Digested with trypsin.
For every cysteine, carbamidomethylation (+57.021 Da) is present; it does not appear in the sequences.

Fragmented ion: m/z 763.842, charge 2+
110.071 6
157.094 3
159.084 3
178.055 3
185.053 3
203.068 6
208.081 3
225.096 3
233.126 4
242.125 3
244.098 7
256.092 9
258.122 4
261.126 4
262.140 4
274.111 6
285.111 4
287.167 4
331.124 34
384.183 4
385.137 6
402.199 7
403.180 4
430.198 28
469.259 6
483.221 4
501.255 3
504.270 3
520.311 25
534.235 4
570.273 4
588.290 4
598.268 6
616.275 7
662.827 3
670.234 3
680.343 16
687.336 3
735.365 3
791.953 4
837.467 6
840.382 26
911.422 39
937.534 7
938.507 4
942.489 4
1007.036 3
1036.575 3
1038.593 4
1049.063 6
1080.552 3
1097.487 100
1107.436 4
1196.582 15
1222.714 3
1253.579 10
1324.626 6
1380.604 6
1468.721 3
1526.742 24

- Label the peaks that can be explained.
  520.311 = y4, 680.343 = y5, 840.382 = y6, 911.422 = y7, 1097.487 = y8, 1196.582 = y9, 1253.579 = y10, 1324.626 = y11, 662.827 = y11^2, 203.068 = b2, 274.111 = b3, 331.124 = b4, 430.198 = b5, 616.275 = b6, 687.336 = b7, 1380.604 = b12, 185.053 = b2-H2O, 256.092 = b3-H2O, 598.268 = b6-H2O, 402.199 = a5, 588.290 = a6, 258.122 = internal WA, 261.126 = internal PY

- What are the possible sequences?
  1. DSAGVWACCPYLK	high, 99%

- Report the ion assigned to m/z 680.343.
  Assignment for m/z 680.343: y5, i.e. the last 5 residues (CPYLK), charge 1+.

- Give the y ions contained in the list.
  y4, y5, y6, y7, y8, y9, y10 and y11.